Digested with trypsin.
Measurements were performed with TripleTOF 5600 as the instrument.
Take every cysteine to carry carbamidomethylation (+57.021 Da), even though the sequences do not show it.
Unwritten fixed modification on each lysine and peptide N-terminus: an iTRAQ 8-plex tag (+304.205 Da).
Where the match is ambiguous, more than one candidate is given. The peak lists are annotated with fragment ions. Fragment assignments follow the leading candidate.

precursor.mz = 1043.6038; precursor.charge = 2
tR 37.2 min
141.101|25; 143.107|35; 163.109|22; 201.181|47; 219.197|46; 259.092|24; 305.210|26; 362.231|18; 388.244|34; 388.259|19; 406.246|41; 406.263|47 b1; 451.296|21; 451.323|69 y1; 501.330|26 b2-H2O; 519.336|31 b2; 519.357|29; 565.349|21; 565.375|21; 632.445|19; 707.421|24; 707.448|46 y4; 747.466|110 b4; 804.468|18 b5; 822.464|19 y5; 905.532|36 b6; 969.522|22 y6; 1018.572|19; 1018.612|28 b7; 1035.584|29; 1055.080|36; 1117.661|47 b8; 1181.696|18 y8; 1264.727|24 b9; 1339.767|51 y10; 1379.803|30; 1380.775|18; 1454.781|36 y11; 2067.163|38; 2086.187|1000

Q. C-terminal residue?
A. Lysine (K).

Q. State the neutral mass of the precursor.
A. Subtract 1.00728 from the m/z and multiply the result by 2: 2085.193 Da.

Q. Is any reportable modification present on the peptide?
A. No modifications to list.

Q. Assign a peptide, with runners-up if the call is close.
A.
  TILDGTLVFDAANK: 99%

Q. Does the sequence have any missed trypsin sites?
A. There are none.